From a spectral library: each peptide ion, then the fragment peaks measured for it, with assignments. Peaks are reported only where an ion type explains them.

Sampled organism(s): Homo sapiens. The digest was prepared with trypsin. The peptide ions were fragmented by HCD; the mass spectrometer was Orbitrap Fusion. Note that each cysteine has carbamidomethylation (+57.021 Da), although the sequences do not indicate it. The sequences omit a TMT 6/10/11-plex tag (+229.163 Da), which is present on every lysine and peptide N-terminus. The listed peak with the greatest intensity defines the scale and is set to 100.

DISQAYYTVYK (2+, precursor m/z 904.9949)
<peaks>
136.075   16 Imm-Y
230.170   100 whole tag
345.197   48 b1
376.275   67 y1
430.286   19 a2
458.280   37 b2
539.339   54 y2
545.313   25 b3
638.409   19 y3
645.375   16 a4
655.360   9 b4-H2O
673.372   37 b4
716.411   12 a5
739.457   32 y4
744.408   49 b5
879.477   8 a6
902.518   34 y5
907.475   36 b6
908.471   39 b6 M+1
1065.586   25 y6
1066.587   29 y6 M+1
1070.535   27 b7
1071.539   29 b7 M+1
1136.621   13 y7
1171.590   11 b8
</peaks>
Est. probability: 99%

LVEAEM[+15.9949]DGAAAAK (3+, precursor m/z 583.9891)
<peaks>
102.055   4 Imm-E
115.087   6 int(AA-CO)
143.082   7 int(AA)
230.170   34 whole tag
244.092   4 int(DGA)
259.075   7 int(EM[+15.9949]-H2O)
263.070   18 int(M[+15.9949]D)
277.085   10 int(EM[+15.9949])
320.091   12 int(M[+15.9949]DG)
343.254   9 b1
348.122   4 int(AEM[+15.9949])
374.101   9 int(EM[+15.9949]D-H2O)
376.276   55 y1
392.111   5 int(EM[+15.9949]D)
442.323   28 b2
447.313   96 y2
518.350   100 y3
545.768   25 y9-H2O^2
571.366   53 b3
589.387   88 y4
624.391   8 b4-H2O
642.403   61 b4
660.425   17 y5
717.447   11 y6
743.453   6 a5
753.436   9 b5-H2O
771.446   92 b5
832.474   10 y7
900.470   5 b6-H2O
918.481   6 b6
969.508   4 b7-CH4SO
1026.531   5 b8-CH4SO
1090.529   9 b8
1161.565   5 b9
</peaks>
Est. probability: 99%

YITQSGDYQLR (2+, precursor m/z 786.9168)
<peaks>
101.071   5 Imm-Q
136.076   27 Imm-Y
158.092   9 y1-NH3
175.119   42 y1
230.170   82 whole tag
271.176   9 y2-NH3
288.202   6 y2
292.129   6 int(YQ)
365.238   25 a1
393.233   65 b1
478.323   12 a2
506.318   39 b2
579.325   100 y4
607.365   20 b3
735.424   23 b4
751.372   8 y6
777.911   13 precursor-H2O^2
778.406   20 precursor-NH3^2
822.455   12 b5
838.401   19 y7
879.477   7 b6
949.440   6 y8-NH3
966.464   15 y8
994.505   93 b7
1067.512   56 y9
1157.569   19 b8
1180.595   47 y10
1257.638   6 a9
1258.652   7 a9 M+1
1285.627   19 b9
</peaks>
Est. probability: 99%

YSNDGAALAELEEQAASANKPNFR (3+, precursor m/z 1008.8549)
<peaks>
175.119   13 y1
230.170   49 whole tag
243.133   13 int(EL)
314.171   10 int(LAE)
393.233   30 b1
419.201   15 y3-NH3
480.266   10 b2
502.796   9 y6^2
516.257   11 y4-NH3
533.283   63 y4
581.832   13 y8^2
594.308   11 b3
617.349   17 y9^2
652.865   17 y10^2
709.336   84 b4
716.896   24 y11^2
766.356   15 b5
781.417   29 y12^2
837.394   39 b6
902.478   24 y14^2
908.431   100 b7
1002.522   18 y16^2
1002.850   41 precursor-H2O^3
1003.181   95 precursor-NH3^3
1021.515   57 b8
1059.063   10 y17^2
1059.568   17 y17^2 M+1
1075.627   26 y7
1092.552   38 b9
1094.574   12 y18^2
1158.609   44 y20^2
1162.654   57 y8
1221.595   77 b10
1233.689   59 y9
1246.627   16 b20^2
1287.705   9 y10-NH3
1304.727   48 y10
1316.663   23 y23^2
1334.676   21 b11
1432.787   30 y11
1463.723   26 b12
1561.828   22 y12
1592.767   16 b13
1690.872   22 y13
</peaks>
Est. probability: 99%

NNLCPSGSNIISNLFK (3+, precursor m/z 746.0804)
<peaks>
120.080   7 Imm-F
133.042   7 Imm-C(cam)
202.082   6 int(SN)
230.170   23 whole tag
315.167   6 int(SNI)
376.276   51 y1
443.186   15 int(PSGSN)
458.256   9 b2
523.344   64 y2
556.273   7 int(PSGSNI)
571.341   23 b3
636.428   18 y3
703.378   8 a4
731.371   100 b4
733.442   4 y4-NH3
750.471   21 y4
819.496   5 y5-H2O
820.478   9 y5-NH3
837.504   76 y5
915.453   12 b6
933.562   8 y6-NH3
950.587   33 y6
972.475   6 b7
1059.509   10 b8
1173.548   46 b9
1258.641   6 a10
1286.633   19 b10
1399.715   5 b11
</peaks>
Est. probability: 99%